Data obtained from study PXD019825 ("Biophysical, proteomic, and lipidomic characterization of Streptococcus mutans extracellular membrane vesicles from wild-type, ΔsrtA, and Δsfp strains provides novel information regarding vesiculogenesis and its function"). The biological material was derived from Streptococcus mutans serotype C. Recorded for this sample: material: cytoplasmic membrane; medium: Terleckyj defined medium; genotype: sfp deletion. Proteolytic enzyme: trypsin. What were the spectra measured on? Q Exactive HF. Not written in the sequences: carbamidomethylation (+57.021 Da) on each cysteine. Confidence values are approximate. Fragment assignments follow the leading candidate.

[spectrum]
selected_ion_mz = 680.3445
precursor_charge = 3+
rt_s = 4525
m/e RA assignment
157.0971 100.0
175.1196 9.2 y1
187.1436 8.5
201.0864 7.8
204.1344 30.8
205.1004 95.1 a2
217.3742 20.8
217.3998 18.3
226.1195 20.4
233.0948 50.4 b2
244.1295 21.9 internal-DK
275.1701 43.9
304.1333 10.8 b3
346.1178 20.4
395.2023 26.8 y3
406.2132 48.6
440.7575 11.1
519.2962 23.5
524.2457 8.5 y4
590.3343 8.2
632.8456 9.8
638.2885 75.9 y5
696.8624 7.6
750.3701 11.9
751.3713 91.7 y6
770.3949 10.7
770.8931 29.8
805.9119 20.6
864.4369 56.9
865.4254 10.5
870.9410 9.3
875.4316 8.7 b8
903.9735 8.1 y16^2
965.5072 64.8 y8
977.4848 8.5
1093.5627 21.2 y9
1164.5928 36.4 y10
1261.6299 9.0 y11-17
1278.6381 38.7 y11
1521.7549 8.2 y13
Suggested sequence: TMATIDKNAQTLLNEYGR
Reliability: 99%
Modifications: none | Formula: C86H143N25O30S | Theoretical neutral mass: 2038.0153 Da | Mass error: -1.8 ppm | Intensity explained: 52% | Protein's organism: Streptococcus mutans | Measured neutral mass: 2038.012 Da